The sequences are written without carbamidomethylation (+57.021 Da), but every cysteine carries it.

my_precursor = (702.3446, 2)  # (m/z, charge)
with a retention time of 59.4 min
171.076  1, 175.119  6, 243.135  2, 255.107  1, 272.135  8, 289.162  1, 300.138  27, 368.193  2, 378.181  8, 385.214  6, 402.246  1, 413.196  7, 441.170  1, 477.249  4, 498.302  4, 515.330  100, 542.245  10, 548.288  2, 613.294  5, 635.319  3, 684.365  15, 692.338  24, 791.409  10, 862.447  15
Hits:
* [Formyl]-AAELEAVGSAVCAK, 0.85
Mods: formylation on the N-terminus; Molecular formula: C58H98N16O22S; Error: -1.1 ppm; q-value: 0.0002; Source protein: CBS domain-containing protein (CHLRE_12g528000v5, A8J5B8); Protein positions: 98-111; Taxon: Chlamydomonas reinhardtii; Order taken from the database: A1-A2, E3-E5, C12-K14
Explained peaks: 171.076 b2, 378.181 y3, 477.249 y4, 542.245 b5, 548.288 y5, 635.319 y6, 692.338 y7, 791.409 y8, 862.447 y9

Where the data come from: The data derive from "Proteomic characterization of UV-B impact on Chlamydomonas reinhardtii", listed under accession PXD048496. Source organism: Chlamydomonas reinhardtii. Sample conditions: material: cells, membrane-enriched pellet; treatment: UV-B; time: 16 h; medium: High Salt Medium. Peptides were produced with trypsin as the protease. Which instrument? Q Exactive HF.